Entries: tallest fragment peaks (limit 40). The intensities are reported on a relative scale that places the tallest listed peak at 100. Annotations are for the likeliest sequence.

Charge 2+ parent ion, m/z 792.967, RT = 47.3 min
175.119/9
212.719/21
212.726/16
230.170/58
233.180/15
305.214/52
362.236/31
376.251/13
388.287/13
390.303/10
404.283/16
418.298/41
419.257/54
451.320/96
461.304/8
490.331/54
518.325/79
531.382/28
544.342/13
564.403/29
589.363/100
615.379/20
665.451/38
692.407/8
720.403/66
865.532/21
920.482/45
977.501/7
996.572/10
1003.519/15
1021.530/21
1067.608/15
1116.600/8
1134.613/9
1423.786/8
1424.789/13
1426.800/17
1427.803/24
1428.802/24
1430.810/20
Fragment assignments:
* 305.21 = intact tag
* 362.24 = b1
* 419.26 = b2
* 451.32 = y1
* 490.33 = a3
* 518.33 = b3
* 564.40 = y2
* 589.36 = b4
* 665.45 = y3
* 692.41 = a5
* 720.40 = b5
* 865.53 = y5
* 920.48 = b7
* 996.57 = y6
* 1003.52 = b8-H2O
* 1021.53 = b8
* 1067.61 = y7
* 1116.60 = b9-H2O
* 1134.61 = b9
Top hit: [+304.2071]-GGVAMAETLK[+304.2071]
How sure: 0.99
Modified residues: a TMTpro tag on the N-terminus and a TMTpro tag on K10 | Molecular formula: C57[13C]14H123N13[15N]4O20S | Theoretical neutral mass: 1583.9202 Da | Cleavages seen: 8 of 9 | From protein: Ran GTPase-activating protein 1 (Rangap1, A0A0G2K5R3) | Position in protein: 300-309 | Neutral mass: 1583.919 Da | Order taken from the database: A6-E7

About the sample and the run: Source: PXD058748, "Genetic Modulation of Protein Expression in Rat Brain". Organism: Rattus norvegicus. Sample details: material: whole brain. Digested with trypsin. The mass spectrometer used was Orbitrap Fusion, with HCD as the fragmentation method.